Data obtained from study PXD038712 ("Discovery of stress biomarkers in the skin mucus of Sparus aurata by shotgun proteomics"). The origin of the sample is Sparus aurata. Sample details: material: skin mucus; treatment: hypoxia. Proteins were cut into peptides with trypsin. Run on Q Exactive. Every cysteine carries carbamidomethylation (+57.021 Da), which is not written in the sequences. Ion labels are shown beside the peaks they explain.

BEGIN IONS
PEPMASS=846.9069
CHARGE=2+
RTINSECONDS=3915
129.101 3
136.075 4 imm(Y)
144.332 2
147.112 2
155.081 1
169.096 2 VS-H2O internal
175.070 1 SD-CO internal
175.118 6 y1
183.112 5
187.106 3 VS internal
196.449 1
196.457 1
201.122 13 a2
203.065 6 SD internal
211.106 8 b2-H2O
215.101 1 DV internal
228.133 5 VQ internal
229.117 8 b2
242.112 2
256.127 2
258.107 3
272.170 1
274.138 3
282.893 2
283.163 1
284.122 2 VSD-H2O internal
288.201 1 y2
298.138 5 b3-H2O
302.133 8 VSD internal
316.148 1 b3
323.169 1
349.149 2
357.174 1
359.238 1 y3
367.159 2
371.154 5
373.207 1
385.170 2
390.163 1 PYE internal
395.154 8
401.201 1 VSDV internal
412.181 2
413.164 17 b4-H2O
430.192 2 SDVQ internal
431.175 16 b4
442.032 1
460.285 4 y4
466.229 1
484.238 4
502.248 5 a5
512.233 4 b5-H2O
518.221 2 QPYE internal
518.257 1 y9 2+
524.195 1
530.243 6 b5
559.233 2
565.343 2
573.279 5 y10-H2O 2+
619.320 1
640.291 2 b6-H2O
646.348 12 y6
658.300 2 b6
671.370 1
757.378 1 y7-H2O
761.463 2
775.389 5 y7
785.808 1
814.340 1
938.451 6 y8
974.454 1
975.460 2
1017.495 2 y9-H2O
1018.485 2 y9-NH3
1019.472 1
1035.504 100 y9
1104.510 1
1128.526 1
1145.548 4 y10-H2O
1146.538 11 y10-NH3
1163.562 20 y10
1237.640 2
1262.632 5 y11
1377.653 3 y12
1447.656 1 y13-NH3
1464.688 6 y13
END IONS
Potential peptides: {"EVSDVQPYEGETALR": "99%"}
Modified residues: none
Molecular formula: C72H113N19O28
Calculated mass: 1691.8002 Da
Mass error: -0.6 ppm
Share of listed intensity explained: 80%
Cleavages seen: 12 of 14
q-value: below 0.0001
Taxon: Sparus aurata
Observed mass: 1691.799 Da
Residues whose order the peaks leave open: E1-V2, G10-E11